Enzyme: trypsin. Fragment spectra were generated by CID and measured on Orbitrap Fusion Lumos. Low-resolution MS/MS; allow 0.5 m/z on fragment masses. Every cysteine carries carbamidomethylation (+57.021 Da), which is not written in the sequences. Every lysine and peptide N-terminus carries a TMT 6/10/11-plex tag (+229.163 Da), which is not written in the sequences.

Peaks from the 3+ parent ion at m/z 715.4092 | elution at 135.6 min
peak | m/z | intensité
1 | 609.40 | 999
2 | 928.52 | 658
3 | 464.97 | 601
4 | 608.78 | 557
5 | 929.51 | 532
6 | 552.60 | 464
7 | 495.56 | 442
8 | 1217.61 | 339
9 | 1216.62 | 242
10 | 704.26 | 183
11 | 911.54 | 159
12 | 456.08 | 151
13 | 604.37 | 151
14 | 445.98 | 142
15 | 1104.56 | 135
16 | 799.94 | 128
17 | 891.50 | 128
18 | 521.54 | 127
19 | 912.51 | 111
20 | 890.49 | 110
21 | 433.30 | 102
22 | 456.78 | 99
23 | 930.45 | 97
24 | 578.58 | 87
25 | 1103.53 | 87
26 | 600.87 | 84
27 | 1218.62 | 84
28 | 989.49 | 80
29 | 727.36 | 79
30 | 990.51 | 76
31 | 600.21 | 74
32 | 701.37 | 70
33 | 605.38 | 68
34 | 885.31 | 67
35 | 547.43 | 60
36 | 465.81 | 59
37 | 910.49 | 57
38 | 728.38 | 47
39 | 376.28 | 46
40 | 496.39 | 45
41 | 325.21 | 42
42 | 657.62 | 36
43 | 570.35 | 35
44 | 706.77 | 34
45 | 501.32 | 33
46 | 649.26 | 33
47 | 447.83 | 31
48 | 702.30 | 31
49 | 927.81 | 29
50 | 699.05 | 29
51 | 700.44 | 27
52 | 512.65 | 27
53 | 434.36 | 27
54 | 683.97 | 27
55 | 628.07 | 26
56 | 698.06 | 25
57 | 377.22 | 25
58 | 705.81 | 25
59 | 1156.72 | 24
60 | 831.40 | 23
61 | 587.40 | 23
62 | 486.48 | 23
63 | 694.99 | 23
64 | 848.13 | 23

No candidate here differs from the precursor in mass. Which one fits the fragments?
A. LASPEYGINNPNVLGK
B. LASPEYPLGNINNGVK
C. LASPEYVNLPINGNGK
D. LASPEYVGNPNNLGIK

C
Matches among the b and y ions: 6 for A, 5 for B, 16 for C and 7 for D.

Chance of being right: 0.99
Peak labels:
928.52  y7
464.97  y7++
608.78  b9++
552.60  b8++
495.56  b7++
1216.62  b9
911.54  y7-NH3
604.37  y4
445.98  b6++
799.94  b13++
521.54  y8++
912.51  y7-NH3 M+1
890.49  b6
433.30  y2
578.58  y9++
1103.53  b8
989.49  b7
727.36  b5
701.37  y5-NH3
605.38  y4 M+1
547.43  y3
910.49  y7-H2O
728.38  b5 M+1
376.28  y1
501.32  b3
702.30  y5-NH3 M+1
434.36  y2 M+1
628.07  y10++
831.40  y6
587.40  y4-NH3